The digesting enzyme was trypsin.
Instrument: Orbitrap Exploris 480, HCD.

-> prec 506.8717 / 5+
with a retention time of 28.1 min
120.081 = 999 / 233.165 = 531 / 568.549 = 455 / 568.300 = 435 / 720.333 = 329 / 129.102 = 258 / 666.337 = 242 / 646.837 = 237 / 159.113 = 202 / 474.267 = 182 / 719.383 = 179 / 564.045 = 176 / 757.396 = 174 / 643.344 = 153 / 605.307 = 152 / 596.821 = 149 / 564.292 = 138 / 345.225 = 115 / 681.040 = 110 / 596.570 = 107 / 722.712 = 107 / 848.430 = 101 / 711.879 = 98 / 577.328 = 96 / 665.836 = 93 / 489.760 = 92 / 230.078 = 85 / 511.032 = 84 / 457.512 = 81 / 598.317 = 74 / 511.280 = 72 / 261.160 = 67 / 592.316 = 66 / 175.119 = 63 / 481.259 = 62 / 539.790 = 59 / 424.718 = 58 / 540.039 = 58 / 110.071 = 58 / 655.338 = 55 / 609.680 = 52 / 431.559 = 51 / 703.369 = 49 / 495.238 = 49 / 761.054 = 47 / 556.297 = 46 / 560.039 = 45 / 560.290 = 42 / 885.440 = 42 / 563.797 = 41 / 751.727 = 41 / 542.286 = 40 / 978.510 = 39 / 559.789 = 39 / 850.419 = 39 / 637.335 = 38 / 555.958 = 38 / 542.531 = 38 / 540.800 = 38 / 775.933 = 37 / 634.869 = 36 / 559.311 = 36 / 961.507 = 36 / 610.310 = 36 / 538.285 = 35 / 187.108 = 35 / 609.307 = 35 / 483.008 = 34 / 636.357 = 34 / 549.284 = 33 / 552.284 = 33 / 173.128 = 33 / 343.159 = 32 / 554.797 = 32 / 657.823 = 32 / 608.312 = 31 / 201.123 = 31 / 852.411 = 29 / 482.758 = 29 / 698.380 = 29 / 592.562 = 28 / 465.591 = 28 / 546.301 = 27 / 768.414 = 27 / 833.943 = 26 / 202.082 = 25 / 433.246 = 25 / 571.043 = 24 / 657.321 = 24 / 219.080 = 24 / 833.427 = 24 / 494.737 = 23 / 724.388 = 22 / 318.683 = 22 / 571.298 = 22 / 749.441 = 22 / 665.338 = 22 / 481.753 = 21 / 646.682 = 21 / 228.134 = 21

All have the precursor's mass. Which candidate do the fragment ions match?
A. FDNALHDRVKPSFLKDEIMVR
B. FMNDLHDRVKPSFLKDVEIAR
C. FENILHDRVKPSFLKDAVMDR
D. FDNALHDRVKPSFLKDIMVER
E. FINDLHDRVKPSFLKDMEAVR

Result: E, FINDLHDRVKPSFLKDMEAVR. Compare the matched b and y ions: 1 for A, 1 for B, 1 for C, 1 for D and 20 for E.

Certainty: 0.99
Peak identities: {"y_1": 175.119, "y_3": 345.225, "y_4": 474.267, "y_5": 605.307, "y_6": 720.333, "y_7": 848.430, "y_7 2+": 424.718, "y_8": 961.507, "y_8 2+": 481.259, "y_9 2+": 554.797, "y_10 2+": 598.317, "y_11 2+": 646.837, "y_11 3+": 431.559, "y_14 3+": 559.311, "y_16 3+": 643.344, "y_17 3+": 681.040, "y_18 3+": 719.383, "y_19 3+": 757.396, "b_2": 261.160, "b_12 2+": 711.879, "b_12-NH3 2+": 703.369, "a_2": 233.165, "internal ND-CO": 202.082, "internal IN": 228.134, "internal ND": 230.078, "internal IND": 343.159, "H immonium": 110.071, "F immonium": 120.081}